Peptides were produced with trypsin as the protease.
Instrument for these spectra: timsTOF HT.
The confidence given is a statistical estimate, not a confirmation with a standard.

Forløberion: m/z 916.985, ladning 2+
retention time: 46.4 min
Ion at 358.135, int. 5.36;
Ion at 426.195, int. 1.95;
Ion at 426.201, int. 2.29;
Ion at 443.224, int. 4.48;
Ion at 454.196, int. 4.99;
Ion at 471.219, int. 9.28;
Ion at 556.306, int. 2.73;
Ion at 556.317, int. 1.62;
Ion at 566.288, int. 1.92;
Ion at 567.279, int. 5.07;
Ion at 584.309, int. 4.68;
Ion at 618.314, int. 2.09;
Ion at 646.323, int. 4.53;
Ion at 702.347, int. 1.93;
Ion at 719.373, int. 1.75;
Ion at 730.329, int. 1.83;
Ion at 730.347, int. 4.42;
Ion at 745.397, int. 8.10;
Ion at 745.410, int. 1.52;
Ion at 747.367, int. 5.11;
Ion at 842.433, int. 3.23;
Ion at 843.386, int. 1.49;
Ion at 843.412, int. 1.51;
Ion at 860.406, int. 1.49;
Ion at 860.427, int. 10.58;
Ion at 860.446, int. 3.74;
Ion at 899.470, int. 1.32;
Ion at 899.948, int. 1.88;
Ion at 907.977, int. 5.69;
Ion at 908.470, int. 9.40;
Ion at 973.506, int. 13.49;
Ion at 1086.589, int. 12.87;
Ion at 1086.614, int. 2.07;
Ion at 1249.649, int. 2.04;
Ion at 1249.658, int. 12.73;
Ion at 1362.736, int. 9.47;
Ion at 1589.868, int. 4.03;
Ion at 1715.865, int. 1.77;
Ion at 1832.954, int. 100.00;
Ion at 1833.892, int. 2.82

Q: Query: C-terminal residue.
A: That is arginine (R).

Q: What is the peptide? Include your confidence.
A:
* QDNILYLIDVNNKDR (very strong)

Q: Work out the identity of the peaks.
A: 358.135 -> b3; 443.224 -> a4; 454.196 -> b4-NH3; 471.219 -> b4; 556.306 -> a5; 566.288 -> b5-H2O; 567.279 -> b5-NH3; 584.309 -> b5; 646.323 -> y5; 719.373 -> a6; 730.347 -> b6-NH3; 745.397 -> y6; 747.367 -> b6; 842.433 -> b7-H2O; 843.386 -> y7-NH3; 843.412 -> b7-NH3; 860.427 -> y7; 860.446 -> b7; 907.977 -> p-H2O^2+; 908.470 -> p-NH3^2+; 973.506 -> y8; 1086.589 -> y9; 1249.658 -> y10; 1362.736 -> y11; 1589.868 -> y13; 1832.954 -> p

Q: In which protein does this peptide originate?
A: Uncharacterized protein (D1632_15090, A0A3M7L818), residues 128 to 142.

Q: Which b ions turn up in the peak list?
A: b3, b4, b5, b6 and b7.

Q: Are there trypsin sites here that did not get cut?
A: Yes: after K13 (1 in all).

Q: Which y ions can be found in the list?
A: y5, y6, y7, y8, y9, y10, y11 and y13.